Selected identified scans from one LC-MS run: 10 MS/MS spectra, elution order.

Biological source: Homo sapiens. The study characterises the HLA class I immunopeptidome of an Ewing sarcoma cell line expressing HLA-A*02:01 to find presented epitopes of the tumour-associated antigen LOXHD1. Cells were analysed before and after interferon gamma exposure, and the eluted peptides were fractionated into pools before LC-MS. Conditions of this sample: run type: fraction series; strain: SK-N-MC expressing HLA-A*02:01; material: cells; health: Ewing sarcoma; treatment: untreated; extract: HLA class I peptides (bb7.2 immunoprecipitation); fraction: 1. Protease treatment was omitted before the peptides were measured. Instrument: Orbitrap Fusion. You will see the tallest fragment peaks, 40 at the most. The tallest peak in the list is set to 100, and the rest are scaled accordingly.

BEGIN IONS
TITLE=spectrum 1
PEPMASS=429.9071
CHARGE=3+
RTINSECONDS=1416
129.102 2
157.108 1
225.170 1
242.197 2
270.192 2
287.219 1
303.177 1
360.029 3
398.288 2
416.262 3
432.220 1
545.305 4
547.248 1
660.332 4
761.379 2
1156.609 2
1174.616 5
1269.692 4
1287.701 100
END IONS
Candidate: RIKETDEQRL - fairly confident
Theoretical neutral mass: 1286.6943 Da
Explained intensity: 85%
Bonds covered: 7 of 9
Organism: Homo sapiens
Neutral mass: 1286.699 Da
Order taken from the database: R1-I2, Q8-R9
Assignments: 242.197: a2; 270.192: b2; 398.288: b3; 416.262: y3; 545.305: y4; 660.332: y5; 761.379: y6; 1156.609: b9; 1287.701: p

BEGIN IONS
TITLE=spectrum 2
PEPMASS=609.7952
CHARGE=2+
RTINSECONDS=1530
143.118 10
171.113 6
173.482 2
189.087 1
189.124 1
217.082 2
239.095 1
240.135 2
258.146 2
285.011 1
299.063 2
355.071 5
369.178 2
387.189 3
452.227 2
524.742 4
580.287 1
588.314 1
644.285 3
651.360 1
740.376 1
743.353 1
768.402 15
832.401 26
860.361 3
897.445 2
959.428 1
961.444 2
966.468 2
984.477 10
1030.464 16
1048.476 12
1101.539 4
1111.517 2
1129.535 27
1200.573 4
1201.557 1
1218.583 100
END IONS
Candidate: AVSEPM[+15.9949]RDQVA - confident
Theoretical neutral mass: 1217.5710 Da
Explained intensity: 91%
Bonds covered: 6 of 10
Organism: Homo sapiens
Neutral mass: 1217.576 Da
Order taken from the database: A1-V2, P5-M6, R7-Q9
Assignments: 143.118: a2; 171.113: b2; 189.087: internal SE-CO; 189.124: y2; 217.082: internal SE; 240.135: b3-H2O; 258.146: b3; 369.178: b4-H2O; 387.189: b4; 524.742: y9²⁺; 588.314: y5; 644.285: internal PM[+15.9949]RDQ; 743.353: internal PM[+15.9949]RDQV; 768.402: y7-CH4SO; 832.401: y7; 897.445: y8-CH4SO; 961.444: y8; 966.468: b9-CH4SO; 984.477: y9-CH4SO; 1030.464: b9; 1048.476: y9; 1101.539: a10; 1111.517: b10-H2O; 1129.535: b10; 1218.583: p

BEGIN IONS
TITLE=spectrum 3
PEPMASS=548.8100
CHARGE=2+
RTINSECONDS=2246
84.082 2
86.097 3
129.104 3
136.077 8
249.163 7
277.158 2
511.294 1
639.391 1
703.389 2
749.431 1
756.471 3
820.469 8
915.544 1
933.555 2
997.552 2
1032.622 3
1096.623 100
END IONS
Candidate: YIAKDLM[+15.9949]KV - fairly confident
Theoretical neutral mass: 1095.5998 Da
Explained intensity: 22%
Bonds covered: 3 of 8
Organism: Homo sapiens
Neutral mass: 1095.605 Da
Order taken from the database: K4-V9
Assignments: 84.082: immonium K-NH3; 86.097: immonium L/I; 136.077: immonium Y; 249.163: a2; 277.158: b2; 749.431: y6; 820.469: y7; 915.544: y8-H2O; 933.555: y8

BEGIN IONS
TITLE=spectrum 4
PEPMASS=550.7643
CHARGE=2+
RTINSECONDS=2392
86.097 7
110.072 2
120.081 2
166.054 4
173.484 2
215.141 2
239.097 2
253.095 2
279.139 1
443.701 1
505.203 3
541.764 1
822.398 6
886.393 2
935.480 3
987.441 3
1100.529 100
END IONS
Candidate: ITFHDHALM[+15.9949] - confident
Theoretical neutral mass: 1099.5121 Da
Explained intensity: 94%
Bonds covered: 4 of 8
Organism: Homo sapiens
Neutral mass: 1099.514 Da
Order taken from the database: F3-A7
Assignments: 86.097: immonium L/I; 110.072: immonium H; 120.081: immonium F; 166.054: y1; 215.141: b2; 279.139: y2; 443.701: y7²⁺; 541.764: p-H2O²⁺; 822.398: b7; 886.393: y7; 935.480: b8; 987.441: y8; 1100.529: p

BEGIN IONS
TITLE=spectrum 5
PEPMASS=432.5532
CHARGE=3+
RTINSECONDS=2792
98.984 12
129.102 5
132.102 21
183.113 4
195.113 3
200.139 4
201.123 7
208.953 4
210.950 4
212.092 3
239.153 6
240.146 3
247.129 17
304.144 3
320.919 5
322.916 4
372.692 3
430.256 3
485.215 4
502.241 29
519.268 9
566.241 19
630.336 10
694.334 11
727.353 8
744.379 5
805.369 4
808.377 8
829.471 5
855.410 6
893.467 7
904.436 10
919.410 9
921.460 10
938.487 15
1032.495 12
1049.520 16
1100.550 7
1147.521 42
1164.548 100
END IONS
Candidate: RM[+15.9949]FDKNLQDL - confident
Theoretical neutral mass: 1294.6340 Da
Explained intensity: 72%
Bonds covered: 7 of 9
Organism: Homo sapiens
Neutral mass: 1294.638 Da
Order taken from the database: R1-M2, F3-D4
Assignments: 132.102: y1; 240.146: b2-CH4SO; 247.129: y2; 304.144: b2; 502.241: b4-CH4SO; 566.241: b4; 630.336: b5-CH4SO; 694.334: b5; 744.379: b6-CH4SO; 808.377: b6; 893.467: a7; 904.436: b7-NH3; 921.460: b7; 1032.495: b8-NH3; 1049.520: b8; 1100.550: b9-CH4SO; 1147.521: b9-NH3; 1164.548: b9

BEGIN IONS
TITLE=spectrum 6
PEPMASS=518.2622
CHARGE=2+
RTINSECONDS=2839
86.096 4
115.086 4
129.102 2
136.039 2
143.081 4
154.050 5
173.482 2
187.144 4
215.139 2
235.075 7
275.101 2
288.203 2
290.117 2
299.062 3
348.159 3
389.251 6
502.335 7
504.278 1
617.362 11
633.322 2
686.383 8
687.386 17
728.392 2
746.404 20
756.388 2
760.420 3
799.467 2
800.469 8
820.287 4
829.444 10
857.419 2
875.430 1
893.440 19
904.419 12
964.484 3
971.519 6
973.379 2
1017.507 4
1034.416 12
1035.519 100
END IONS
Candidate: AAM[+15.9949]EDLTRL - confident
Theoretical neutral mass: 1034.5066 Da
Explained intensity: 67%
Bonds covered: 8 of 8
Organism: Homo sapiens
Neutral mass: 1034.510 Da
Order taken from the database: none
Assignments: 86.096: immonium L/I; 115.086: a2; 143.081: b2; 288.203: y2; 290.117: b3; 389.251: y3; 502.335: y4; 617.362: y5; 728.392: y6-H2O; 746.404: y6; 829.444: y7-CH4SO; 875.430: y7-H2O; 893.440: y7; 904.419: b8; 964.484: y8; 1035.519: p

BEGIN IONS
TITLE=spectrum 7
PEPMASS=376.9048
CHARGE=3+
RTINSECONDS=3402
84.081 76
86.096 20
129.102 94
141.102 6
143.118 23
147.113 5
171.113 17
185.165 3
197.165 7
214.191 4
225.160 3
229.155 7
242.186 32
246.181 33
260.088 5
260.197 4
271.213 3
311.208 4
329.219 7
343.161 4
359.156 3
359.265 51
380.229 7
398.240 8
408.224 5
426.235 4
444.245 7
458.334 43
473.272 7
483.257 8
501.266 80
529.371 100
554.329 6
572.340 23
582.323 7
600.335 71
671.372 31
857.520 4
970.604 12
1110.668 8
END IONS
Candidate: KLSDGVAVLKV - confident
Theoretical neutral mass: 1127.6914 Da
Explained intensity: 80%
Bonds covered: 8 of 10
Organism: Homo sapiens
Neutral mass: 1127.693 Da
Order taken from the database: K1-L2, K10-V11
Assignments: 84.081: immonium K-NH3; 86.096: immonium L/I; 143.118: internal VA-CO; 171.113: internal VA; 214.191: a2; 225.160: b2-NH3; 229.155: y2-NH3; 242.186: b2; 246.181: y2; 260.088: internal SDG; 311.208: b3-H2O; 329.219: b3; 343.161: internal DGVA; 359.156: internal SDGV; 359.265: y3; 426.235: b4-H2O; 444.245: b4; 458.334: y4; 473.272: a5; 483.257: b5-H2O; 501.266: b5; 529.371: y5; 572.340: a6; 582.323: b6-H2O; 600.335: b6; 671.372: b7

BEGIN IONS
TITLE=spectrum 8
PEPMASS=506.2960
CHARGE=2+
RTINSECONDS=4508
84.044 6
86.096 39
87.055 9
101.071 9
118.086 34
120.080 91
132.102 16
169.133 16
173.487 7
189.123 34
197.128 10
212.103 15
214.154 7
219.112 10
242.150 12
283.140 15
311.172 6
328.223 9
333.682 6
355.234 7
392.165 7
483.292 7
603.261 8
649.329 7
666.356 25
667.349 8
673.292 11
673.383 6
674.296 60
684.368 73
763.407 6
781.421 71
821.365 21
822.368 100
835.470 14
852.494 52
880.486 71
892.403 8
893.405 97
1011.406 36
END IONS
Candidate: QLLQSNPVL - confident
Theoretical neutral mass: 1010.5760 Da
Explained intensity: 41%
Bonds covered: 6 of 8
Neutral mass: 1010.577 Da
Order taken from the database: Q1-L2, S5-N6
Assignments: 84.044: immonium Q-NH3; 86.096: immonium L/I; 87.055: immonium N; 101.071: a1; 132.102: y1; 214.154: a2; 242.150: b2; 311.172: internal NPV; 328.223: y3; 355.234: b3; 483.292: b4; 666.356: b6-H2O; 684.368: b6; 763.407: b7-H2O; 781.421: b7; 852.494: a8; 880.486: b8

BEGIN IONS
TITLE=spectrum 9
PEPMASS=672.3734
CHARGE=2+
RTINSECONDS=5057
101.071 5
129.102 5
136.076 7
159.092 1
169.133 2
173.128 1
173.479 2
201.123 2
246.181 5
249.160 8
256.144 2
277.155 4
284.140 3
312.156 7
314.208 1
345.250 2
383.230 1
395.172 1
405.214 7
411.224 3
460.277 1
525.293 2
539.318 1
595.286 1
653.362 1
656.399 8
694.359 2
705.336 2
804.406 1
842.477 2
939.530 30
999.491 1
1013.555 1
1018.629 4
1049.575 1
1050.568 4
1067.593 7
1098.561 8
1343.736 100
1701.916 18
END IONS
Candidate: YLQPWPVDVKV - confident
Theoretical neutral mass: 1342.7285 Da
Explained intensity: 82%
Bonds covered: 7 of 10
Organism: Homo sapiens
Neutral mass: 1342.732 Da
Order taken from the database: Y1-L2, P6-V7, K10-V11
Assignments: 101.071: immonium Q; 136.076: immonium Y; 159.092: immonium W; 246.181: y2; 249.160: a2; 277.155: b2; 312.156: internal PVD; 345.250: y3; 405.214: b3; 411.224: internal PVDV; 460.277: y4; 525.293: y9-H2O²⁺; 539.318: internal PVDVK; 595.286: internal PWPVD; 656.399: y6; 694.359: internal PWPVDV; 842.477: y7; 939.530: y8; 999.491: b8; 1049.575: y9-H2O; 1050.568: y9-NH3; 1067.593: y9; 1098.561: b9; 1343.736: p

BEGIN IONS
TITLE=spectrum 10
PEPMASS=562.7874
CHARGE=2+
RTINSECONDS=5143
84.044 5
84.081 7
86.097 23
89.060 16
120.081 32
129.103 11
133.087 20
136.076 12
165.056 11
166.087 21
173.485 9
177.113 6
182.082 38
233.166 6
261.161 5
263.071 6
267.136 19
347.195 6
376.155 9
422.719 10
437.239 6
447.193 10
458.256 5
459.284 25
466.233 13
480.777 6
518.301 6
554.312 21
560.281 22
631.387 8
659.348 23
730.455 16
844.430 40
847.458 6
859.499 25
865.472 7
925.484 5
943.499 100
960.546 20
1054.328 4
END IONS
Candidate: ALM[+15.9949]DLVQGVY - confident
Theoretical neutral mass: 1123.5583 Da
Explained intensity: 48%
Bonds covered: 5 of 9
Organism: Homo sapiens
Neutral mass: 1123.560 Da
Order taken from the database: A1-D4, Q7-G8
Assignments: 84.044: immonium Q-NH3; 86.097: immonium L/I; 136.076: immonium Y; 182.082: y1; 263.071: internal M[+15.9949]D; 376.155: internal LM[+15.9949]D; 447.193: b4; 466.233: y4; 560.281: b5; 659.348: b6; 844.430: b8; 925.484: b9-H2O; 943.499: b9
Probable second peptide in the scan: FLKEIVETF (2+), giving 166.087: y1; 261.161: b2; 267.136: y2; 518.301: b4; 631.387: b5; 730.455: b6; 859.499: b7; 865.472: y7; 960.546: b8